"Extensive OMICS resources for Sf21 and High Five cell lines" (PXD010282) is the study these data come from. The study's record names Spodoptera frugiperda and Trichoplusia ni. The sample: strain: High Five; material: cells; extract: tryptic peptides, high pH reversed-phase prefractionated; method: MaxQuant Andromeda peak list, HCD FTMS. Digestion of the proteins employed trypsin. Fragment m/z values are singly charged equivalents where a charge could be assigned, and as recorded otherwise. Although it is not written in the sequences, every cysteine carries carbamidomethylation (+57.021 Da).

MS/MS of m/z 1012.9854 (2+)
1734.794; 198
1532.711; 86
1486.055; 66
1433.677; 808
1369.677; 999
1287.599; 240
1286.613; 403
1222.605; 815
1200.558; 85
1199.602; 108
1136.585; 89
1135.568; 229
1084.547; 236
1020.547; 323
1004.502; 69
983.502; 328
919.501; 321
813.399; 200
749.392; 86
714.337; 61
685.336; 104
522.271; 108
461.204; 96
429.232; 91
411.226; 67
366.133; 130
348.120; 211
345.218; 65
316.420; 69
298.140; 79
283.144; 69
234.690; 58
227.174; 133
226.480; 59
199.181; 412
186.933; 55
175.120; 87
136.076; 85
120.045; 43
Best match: LIDSYFSDTGLQYSM[Oxidation]IR (high, 99%)
Modified residues: oxidation on M15; Molecular formula: C90H137N21O30S; Precursor mass error: +0.1 ppm; Backbone bonds with an ion: 10 of 16; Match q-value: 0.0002; Protein match: Glucosylceramidase (LOC113503017, A0A7E5WJU5); Residues: 127-143; Taxon: Trichoplusia ni
Peak assignments:
175.120 y1
522.271 y4
685.336 y5
813.399 y6
983.502 y8
1084.547 y9
1286.613 y11
1433.677 y12
227.174 b2
429.232 b4
749.392 y6-CH4SO
919.501 y8-CH4SO
1020.547 y9-CH4SO
1222.605 y11-CH4SO
1369.677 y12-CH4SO
1734.794 y15-CH4SO
411.226 b4-H2O
199.181 a2
348.120 int DSY-H2O
366.133 int DSY
136.076 Y immonium